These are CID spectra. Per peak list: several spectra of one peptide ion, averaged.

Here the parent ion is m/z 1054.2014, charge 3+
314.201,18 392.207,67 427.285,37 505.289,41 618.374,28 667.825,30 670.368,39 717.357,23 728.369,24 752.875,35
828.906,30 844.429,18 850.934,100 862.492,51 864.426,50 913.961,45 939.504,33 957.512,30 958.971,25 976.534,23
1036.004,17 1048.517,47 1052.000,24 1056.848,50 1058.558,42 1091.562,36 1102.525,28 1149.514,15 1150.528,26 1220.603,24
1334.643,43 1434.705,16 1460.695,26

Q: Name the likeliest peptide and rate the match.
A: SLLINESSLTGESEPVAVNEDNPFLLSGTK
Assignment confidence: confident

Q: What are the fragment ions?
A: 392.207: y4, 505.289: y5, 618.374: y6, 862.492: y8, 976.534: y9, 1091.562: y10, 1220.603: y11, 1334.643: y12, 667.825: y12++, 717.357: y13++, 752.875: y14++, 850.934: y16++, 958.971: y18++, 1052.000: y20++, 1102.525: y21++, 314.201: b3, 427.285: b4, 670.368: b6, 844.429: b8, 957.512: b9, 1058.558: b10, 1460.695: b14, 939.504: b9-H2O, 1048.517: p-NH3+++